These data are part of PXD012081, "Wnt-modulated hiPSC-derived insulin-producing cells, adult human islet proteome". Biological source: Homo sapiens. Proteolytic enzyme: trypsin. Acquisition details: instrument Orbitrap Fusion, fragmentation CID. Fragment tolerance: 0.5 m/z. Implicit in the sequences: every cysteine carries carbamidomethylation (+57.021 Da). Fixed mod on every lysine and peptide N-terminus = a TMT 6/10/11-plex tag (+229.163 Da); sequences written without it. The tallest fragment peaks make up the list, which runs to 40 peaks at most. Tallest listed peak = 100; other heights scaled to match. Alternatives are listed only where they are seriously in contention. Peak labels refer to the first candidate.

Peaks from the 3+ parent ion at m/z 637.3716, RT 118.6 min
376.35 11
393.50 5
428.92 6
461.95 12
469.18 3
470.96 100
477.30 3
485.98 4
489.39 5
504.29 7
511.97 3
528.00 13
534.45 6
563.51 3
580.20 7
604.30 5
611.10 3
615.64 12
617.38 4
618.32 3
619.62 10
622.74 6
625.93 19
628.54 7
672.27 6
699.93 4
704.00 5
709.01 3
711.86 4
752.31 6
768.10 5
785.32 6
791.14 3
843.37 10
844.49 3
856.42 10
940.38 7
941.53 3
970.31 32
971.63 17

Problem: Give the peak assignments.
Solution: 376.35 [y1+ +K]; 504.29 [y2+ +Q]; 617.38 [y3+ +L]; 843.37 [y5+ +PE]; 940.38 [y6+ +P]; 470.96 [y6++]; 528.00 [y7++ +N]; 563.51 [y8++ +A]; 619.62 [y9++ +I]; 672.27 [b4+]; 785.32 [b5+ +I]; 856.42 [b6+ +A]; 970.31 [b7+ +N]; 461.95 [y6-H2O++]; 844.49 [y5+ M+1]; 941.53 [y6+ M+1]

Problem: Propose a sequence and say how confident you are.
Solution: AELEIANPPELQK
Estimated confidence: near certain